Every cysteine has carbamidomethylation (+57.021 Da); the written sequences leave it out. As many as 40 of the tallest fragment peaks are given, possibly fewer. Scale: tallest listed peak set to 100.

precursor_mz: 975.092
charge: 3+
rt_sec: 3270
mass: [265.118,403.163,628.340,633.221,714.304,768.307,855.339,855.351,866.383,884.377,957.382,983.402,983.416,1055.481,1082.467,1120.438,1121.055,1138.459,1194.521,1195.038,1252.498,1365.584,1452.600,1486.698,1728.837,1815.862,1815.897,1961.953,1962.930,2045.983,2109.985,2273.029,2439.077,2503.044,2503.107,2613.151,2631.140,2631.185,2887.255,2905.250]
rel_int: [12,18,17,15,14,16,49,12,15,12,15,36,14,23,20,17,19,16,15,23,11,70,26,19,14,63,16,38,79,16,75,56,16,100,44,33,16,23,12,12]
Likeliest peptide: EYQDDYM[Oxidation]FSEITEEVERDPAAGGGAK, strong, 90%
Modifications: oxidation on M7; Elemental formula: C124H183N31O49S; Theoretical neutral mass: 2922.2502 Da; Intensity explained: 46%; Bond coverage: 10 of 25; Protein: RuvB-like helicase 2 (rept, Q9V3K3); Protein's organism: Drosophila melanogaster; Neutral mass: 2922.254 Da
Peak assignments: [(628.340, "y8"), (1486.698, "y15"), (1728.837, "y17"), (1815.862, "y18"), (1962.930, "y19"), (2109.985, "y20"), (1055.481, "y20++"), (2273.029, "y21"), (1194.521, "y22++"), (2503.107, "y23"), (2631.140, "y24"), (2439.077, "y23-CH4SO"), (2613.151, "y24-H2O"), (403.163, "b3-H2O"), (633.221, "b5-H2O"), (265.118, "a2")]

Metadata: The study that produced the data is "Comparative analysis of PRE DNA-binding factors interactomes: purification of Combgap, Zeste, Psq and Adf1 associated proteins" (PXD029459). The sample was obtained from Drosophila melanogaster. S2 nuclear extract immunoprecipitated with antibody-coupled protein A Sepharose, SDS elution, TCA precipitation, SDC reduction/alkylation, trypsin digestion, SDB-RPS StageTip cleanup; nanoLC C18 reverse phase, Orbitrap Fusion Lumos, DDA with HCD. Conditions of this sample: strain: S2 cells; material: nuclear extract; extract: immunoprecipitation eluate. Peptides were generated by digestion with trypsin. MS/MS acquired on Orbitrap Fusion Lumos.